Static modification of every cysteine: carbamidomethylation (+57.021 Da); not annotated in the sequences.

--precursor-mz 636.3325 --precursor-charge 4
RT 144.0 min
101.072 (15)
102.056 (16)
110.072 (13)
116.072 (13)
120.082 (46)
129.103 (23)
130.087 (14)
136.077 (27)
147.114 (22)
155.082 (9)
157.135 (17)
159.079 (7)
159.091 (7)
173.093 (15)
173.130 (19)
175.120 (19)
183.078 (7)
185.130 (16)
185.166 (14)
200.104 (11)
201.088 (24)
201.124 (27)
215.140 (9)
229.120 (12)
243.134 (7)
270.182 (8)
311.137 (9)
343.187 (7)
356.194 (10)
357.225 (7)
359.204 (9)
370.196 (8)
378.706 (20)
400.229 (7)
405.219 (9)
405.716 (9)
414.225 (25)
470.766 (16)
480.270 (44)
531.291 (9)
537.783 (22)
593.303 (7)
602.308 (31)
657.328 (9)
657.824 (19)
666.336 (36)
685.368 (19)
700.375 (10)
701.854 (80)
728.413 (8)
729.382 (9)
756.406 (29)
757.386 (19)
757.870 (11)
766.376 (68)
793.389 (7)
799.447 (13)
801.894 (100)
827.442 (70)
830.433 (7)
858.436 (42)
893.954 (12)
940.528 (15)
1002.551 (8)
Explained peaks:
y1 +R	175.120
y6²⁺	359.204
y8²⁺ +LE	480.270
y9²⁺ +D	537.783
y10²⁺ +E	602.308
y11²⁺ +Q	666.336
y12²⁺ +A	701.854
y13²⁺ +E	766.376
y14²⁺ +A	801.894
y15²⁺ +L	858.436
y16²⁺ +A	893.954
b2 +SL	201.124
b3 +R	357.225
b6 +EAQ	685.368
b6²⁺	343.187
b7 +A	756.406
b7²⁺	378.706
b8 +A	827.442
b8²⁺	414.225
b9 +L	940.528
b9²⁺	470.766
y6-NH3	700.375
y10-H2O²⁺	593.303
y11-H2O²⁺	657.328
y11-NH3²⁺	657.824
b7-NH3²⁺	370.196
b8-H2O²⁺	405.219
b8-NH3²⁺	405.716
a2	173.130
a7	728.413
a8	799.447
int AL-CO	157.135
int EA-CO	173.093
int EA-H2O	183.078
int AL	185.130
int AQ	200.104
int EA	201.088
int LE-CO	215.140
int DL	229.120
int LE	243.134
Imm-Q	101.072
Imm-E	102.056
Possible peptides:
* SLREAQAALAEAQEDLESERVAR (99%)
PTMs: none | Chemical formula: C104H176N34O40 | Theoretical neutral mass: 2541.2783 Da | Mass error: +8.9 ppm | Explained intensity: 76% | Cleavages seen: 14 of 22 | Protein: Myosin-14 (MYH14, Q7Z406) | Location: 1129-1151 | Protein's organism: Homo sapiens | Observed mass: 2541.301 Da | Order not shown by the fragments: S1-L2, E4-Q6, L16-E17, S18-A22

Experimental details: The biological material was derived from Homo sapiens. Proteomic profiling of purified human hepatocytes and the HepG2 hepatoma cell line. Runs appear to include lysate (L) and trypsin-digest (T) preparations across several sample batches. The sample: method: Q Exactive, LC-MS/MS. Cleavage enzyme: trypsin. The spectra were recorded with HCD fragmentation.